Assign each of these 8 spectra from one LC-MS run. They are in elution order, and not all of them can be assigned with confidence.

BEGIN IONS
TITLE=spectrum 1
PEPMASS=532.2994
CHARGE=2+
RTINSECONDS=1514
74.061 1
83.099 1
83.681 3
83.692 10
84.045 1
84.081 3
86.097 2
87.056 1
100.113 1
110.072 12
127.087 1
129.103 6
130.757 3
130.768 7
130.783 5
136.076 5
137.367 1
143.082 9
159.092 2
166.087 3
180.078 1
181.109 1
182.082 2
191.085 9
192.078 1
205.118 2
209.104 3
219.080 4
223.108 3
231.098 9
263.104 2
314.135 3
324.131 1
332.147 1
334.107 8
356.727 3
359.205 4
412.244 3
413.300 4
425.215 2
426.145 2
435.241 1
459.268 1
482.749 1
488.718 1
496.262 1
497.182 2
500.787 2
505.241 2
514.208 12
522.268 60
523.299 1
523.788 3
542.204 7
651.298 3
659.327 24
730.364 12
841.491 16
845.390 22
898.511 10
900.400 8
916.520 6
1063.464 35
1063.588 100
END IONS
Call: RKKPTTEGF
How sure: 90%
Modified residues: none
Theoretical neutral mass: 1062.5822 Da
Matched intensity: 32%
Backbone bonds with an ion: 4 of 8
Organism: Homo sapiens
Order taken from the database: R1-K3, P4-T6
Fragment annotation: 74.061 (immonium T), 84.045 (immonium E-18), 84.081 (immonium K-17), 166.087 (y1), 223.108 (y2), 356.727 (b6^2), 412.244 (b7-18^2), 413.300 (b3), 523.299 (precursor-18^2), 523.788 (precursor-17^2), 651.298 (y6), 841.491 (b7), 898.511 (b8), 1063.588 (precursor)
Looks chimeric with: SMDAHPSRY, charge 2, m/z 532.24; its peaks: 182.082 (y1), 219.080 (b2), 334.107 (b3), 425.215 (y3), 522.268 (y4), 542.204 (b5), 659.327 (y5), 730.364 (y6), 845.390 (y7)

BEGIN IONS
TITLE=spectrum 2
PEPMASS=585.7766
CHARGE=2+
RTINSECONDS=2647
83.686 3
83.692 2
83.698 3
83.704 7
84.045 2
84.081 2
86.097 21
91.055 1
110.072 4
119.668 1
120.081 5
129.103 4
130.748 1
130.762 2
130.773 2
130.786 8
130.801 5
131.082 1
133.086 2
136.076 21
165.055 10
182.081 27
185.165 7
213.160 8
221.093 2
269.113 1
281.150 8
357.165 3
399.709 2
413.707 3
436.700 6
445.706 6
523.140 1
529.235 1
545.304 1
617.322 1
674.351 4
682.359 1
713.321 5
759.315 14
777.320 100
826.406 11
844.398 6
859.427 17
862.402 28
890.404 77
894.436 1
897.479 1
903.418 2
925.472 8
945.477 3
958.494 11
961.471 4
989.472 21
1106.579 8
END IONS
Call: M[Oxidation]TERQDLVY
How sure: 90%
Modified residues: oxidation on M1
Theoretical neutral mass: 1169.5387 Da
Matched intensity: 69%
Backbone bonds with an ion: 3 of 8
Organism: Homo sapiens
Order taken from the database: M1-D6
Fragment annotation: 84.045 (immonium E-18), 86.097 (immonium L/I), 136.076 (immonium Y), 182.081 (y1), 185.165 (LV-28 internal), 213.160 (LV internal), 221.093 (a2), 281.150 (y2), 436.700 (b7-18^2), 445.706 (b7^2), 529.235 (ERQD internal), 713.321 (b6-64), 759.315 (b6-18), 777.320 (b6), 826.406 (b7-64), 890.404 (b7), 925.472 (b8-64), 961.471 (a8), 989.472 (b8)

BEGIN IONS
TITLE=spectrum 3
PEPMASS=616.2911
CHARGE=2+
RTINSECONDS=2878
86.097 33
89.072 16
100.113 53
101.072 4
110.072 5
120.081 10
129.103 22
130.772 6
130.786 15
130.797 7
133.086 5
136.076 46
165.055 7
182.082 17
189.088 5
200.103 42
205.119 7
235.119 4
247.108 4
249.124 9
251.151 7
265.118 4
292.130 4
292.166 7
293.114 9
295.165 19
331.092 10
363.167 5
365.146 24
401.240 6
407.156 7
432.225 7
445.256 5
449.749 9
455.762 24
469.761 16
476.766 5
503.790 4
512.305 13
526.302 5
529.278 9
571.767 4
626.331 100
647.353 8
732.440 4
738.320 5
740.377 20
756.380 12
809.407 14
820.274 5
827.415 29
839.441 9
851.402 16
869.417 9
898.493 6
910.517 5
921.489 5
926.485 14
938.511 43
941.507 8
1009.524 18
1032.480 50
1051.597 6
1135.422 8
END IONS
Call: AQYENPPHIY
How sure: 99%
Modified residues: none
Theoretical neutral mass: 1230.5669 Da
Matched intensity: 47%
Backbone bonds with an ion: 8 of 9
Order taken from the database: A1-Q2
Fragment annotation: 86.097 (immonium L/I), 101.072 (immonium Q), 110.072 (immonium H), 136.076 (immonium Y), 182.082 (y1), 200.103 (b2), 235.119 (PH internal), 251.151 (HI internal), 265.118 (YE-28 internal), 292.130 (QY internal), 293.114 (YE internal), 295.165 (y2), 363.167 (b3), 407.156 (YEN internal), 432.225 (y3), 445.256 (PPHI internal), 529.278 (y4), 571.767 (y9-18^2), 626.331 (y5), 740.377 (y6), 851.402 (y7-18), 869.417 (y7), 1032.480 (y8)

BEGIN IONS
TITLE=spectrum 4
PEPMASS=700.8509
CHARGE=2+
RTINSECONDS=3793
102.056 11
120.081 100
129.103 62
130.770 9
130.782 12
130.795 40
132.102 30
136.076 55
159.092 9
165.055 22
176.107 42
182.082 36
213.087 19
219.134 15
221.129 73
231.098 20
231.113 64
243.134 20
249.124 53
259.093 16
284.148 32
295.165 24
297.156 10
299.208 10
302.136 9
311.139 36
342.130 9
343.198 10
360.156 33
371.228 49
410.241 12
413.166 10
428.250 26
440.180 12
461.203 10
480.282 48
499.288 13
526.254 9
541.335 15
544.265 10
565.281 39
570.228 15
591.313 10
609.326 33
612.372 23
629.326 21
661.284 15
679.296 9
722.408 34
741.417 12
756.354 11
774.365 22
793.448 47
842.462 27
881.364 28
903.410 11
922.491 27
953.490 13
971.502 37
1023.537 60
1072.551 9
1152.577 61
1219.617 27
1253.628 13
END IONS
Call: FTETEALEGKIY
How sure: 99%
Modified residues: none
Theoretical neutral mass: 1399.6871 Da
Matched intensity: 58%
Backbone bonds with an ion: 10 of 11
Organism: Homo sapiens
Order taken from the database: G9-K10
Fragment annotation: 102.056 (immonium E), 120.081 (immonium F), 136.076 (immonium Y), 182.082 (y1), 213.087 (TE-18 internal), 221.129 (a2), 231.098 (TE internal), 231.113 (b2-18), 243.134 (LE internal), 249.124 (b2), 295.165 (y2), 299.208 (GKI internal), 302.136 (TEA internal), 360.156 (b3-18), 428.250 (LEGK internal), 461.203 (b4-18), 480.282 (y4), 591.313 (y5-18), 609.326 (y5), 661.284 (b6-18), 679.296 (b6), 722.408 (y6), 774.365 (b7-18), 793.448 (y7), 903.410 (b8-18), 922.491 (y8), 1023.537 (y9), 1152.577 (y10), 1219.617 (b11), 1253.628 (y11)

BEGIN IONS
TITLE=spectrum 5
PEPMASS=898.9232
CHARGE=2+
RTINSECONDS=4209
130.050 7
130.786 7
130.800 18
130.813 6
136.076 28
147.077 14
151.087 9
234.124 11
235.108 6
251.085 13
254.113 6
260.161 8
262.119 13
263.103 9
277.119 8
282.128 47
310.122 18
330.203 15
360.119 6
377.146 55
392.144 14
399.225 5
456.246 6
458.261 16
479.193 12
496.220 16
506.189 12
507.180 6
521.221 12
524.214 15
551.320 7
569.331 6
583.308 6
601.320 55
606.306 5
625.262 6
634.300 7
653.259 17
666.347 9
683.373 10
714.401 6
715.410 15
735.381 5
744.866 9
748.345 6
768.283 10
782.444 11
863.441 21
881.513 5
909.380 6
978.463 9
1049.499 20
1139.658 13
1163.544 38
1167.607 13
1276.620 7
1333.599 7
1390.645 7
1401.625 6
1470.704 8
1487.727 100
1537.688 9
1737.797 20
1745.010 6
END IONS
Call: unassigned

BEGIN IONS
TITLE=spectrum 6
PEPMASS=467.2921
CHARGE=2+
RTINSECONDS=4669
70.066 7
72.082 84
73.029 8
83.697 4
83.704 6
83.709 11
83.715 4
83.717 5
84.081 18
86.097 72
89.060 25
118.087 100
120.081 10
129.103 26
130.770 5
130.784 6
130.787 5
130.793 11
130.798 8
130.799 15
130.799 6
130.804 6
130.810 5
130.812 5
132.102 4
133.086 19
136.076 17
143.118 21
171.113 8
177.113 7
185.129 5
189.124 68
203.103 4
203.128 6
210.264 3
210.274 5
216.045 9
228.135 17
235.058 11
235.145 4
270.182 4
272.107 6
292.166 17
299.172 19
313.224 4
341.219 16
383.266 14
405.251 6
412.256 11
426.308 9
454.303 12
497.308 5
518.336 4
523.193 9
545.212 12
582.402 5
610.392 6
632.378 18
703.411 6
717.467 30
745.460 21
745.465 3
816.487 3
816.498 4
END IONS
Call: YKLLGGLAV
How sure: 99%
Modified residues: none
Theoretical neutral mass: 932.5695 Da
Matched intensity: 58%
Backbone bonds with an ion: 6 of 8
Organism: Homo sapiens
Order taken from the database: Y1-K2
Fragment annotation: 72.082 (immonium V), 84.081 (immonium K-17), 86.097 (immonium L/I), 118.087 (y1), 136.076 (immonium Y), 171.113 (y2-18), 185.129 (LA internal), 189.124 (y2), 228.135 (LGG internal), 292.166 (b2), 299.172 (GGLA internal), 341.219 (y4-18), 405.251 (b3), 518.336 (b4), 632.378 (b6), 717.467 (a7), 745.460 (b7), 816.498 (b8)

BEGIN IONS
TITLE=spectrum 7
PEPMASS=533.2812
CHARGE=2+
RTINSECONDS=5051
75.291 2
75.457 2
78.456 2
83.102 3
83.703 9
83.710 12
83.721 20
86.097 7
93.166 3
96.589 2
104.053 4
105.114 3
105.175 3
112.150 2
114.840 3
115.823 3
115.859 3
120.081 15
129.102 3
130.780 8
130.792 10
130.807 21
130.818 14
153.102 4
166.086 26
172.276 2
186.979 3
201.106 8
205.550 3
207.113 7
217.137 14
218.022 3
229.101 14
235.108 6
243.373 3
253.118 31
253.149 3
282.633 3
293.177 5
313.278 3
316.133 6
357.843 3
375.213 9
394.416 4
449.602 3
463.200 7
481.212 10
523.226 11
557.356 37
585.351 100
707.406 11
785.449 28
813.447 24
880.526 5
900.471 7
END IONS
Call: RAFPLPMSF
How sure: 99%
Modified residues: none
Theoretical neutral mass: 1064.5477 Da
Matched intensity: 62%
Backbone bonds with an ion: 4 of 8
Organism: Homo sapiens
Order taken from the database: R1-F3, P4-L5, P6-M7
Fragment annotation: 86.097 (immonium L/I), 104.053 (immonium M), 120.081 (immonium F), 166.086 (y1), 201.106 (PM-28 internal), 229.101 (PM internal), 235.108 (y2-18), 253.118 (y2), 293.177 (b5^2), 316.133 (PMS internal), 375.213 (b3), 463.200 (y4-18), 481.212 (y4), 557.356 (a5), 585.351 (b5), 785.449 (a7), 813.447 (b7), 900.471 (b8)

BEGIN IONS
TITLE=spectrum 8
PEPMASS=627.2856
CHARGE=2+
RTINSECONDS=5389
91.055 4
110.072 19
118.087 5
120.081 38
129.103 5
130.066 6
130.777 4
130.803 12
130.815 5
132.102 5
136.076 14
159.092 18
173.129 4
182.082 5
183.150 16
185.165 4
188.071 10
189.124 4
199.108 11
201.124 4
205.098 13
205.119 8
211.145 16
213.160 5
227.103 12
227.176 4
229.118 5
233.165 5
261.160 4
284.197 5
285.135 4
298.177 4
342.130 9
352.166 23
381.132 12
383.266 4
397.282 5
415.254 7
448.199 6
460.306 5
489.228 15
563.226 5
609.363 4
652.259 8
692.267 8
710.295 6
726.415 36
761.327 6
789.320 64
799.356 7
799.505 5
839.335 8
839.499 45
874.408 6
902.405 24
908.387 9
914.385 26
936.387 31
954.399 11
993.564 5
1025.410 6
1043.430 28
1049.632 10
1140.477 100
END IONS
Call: LPEDFYHFW
How sure: 99%
Modified residues: none
Theoretical neutral mass: 1252.5553 Da
Matched intensity: 59%
Backbone bonds with an ion: 7 of 8
Order taken from the database: F5-Y6
Fragment annotation: 110.072 (immonium H), 120.081 (immonium F), 136.076 (immonium Y), 159.092 (immonium W), 183.150 (a2), 199.108 (PE-28 internal), 205.098 (y1), 211.145 (b2), 227.103 (PE internal), 285.135 (HF internal), 342.130 (PED internal), 352.166 (y2), 448.199 (FYH internal), 489.228 (y3), 563.226 (DFYH internal), 652.259 (PEDFY internal), 789.320 (PEDFYH internal), 799.356 (y5), 874.408 (a7), 902.405 (b7), 914.385 (y6), 1025.410 (y7-18), 1043.430 (y7), 1140.477 (y8)

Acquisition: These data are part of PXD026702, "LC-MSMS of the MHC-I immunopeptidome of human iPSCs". The origin of the sample is Homo sapiens. The study profiles MHC class I-presented peptides of human induced pluripotent stem cells to find pluripotency-associated peptides that could serve as shared tumor-specific antigens. Three iPSC lines were analysed either untreated or after interferon gamma treatment to raise MHC-I levels, each in two technical injections. Cell pellets lysed in detergent buffer, MHC-I complexes immunoprecipitated with W6/32 beads, acid-eluted, peptides desalted on C18 stage tips; nanoLC C18 (56 or 106 min gradient) on Q Exactive HF, positive mode, top-20 DDA. The workflow contained no protease digestion step. Acquisition instrument: Q Exactive HF.